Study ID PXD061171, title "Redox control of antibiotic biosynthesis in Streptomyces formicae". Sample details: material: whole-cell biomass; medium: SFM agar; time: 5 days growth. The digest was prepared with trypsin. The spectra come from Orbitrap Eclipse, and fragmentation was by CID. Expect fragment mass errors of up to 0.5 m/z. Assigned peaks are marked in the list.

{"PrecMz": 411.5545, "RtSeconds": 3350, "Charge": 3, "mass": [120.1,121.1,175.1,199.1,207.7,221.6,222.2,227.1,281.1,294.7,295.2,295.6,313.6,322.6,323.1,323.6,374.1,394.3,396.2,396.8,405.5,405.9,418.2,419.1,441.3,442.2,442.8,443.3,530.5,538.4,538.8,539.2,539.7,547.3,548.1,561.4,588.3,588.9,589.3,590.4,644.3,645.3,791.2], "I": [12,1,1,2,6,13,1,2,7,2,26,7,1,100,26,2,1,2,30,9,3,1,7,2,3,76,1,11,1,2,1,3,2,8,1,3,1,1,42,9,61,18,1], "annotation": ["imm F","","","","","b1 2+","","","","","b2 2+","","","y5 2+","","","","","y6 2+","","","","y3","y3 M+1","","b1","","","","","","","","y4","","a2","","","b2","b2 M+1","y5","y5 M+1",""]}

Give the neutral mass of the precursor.
1231.642 Da, where the mass equals 3 times (m/z − 1.00728).

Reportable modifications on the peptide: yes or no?
Yes; a TMTpro tag on the N-terminus.

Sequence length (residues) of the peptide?
7 amino acid residues.

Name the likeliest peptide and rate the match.
1. (tmtpro)-HFPEGWR (99%)

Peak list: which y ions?
y3, y4, y5 and y6.

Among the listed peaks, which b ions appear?
b1 and b2.

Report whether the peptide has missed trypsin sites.
Count: 0.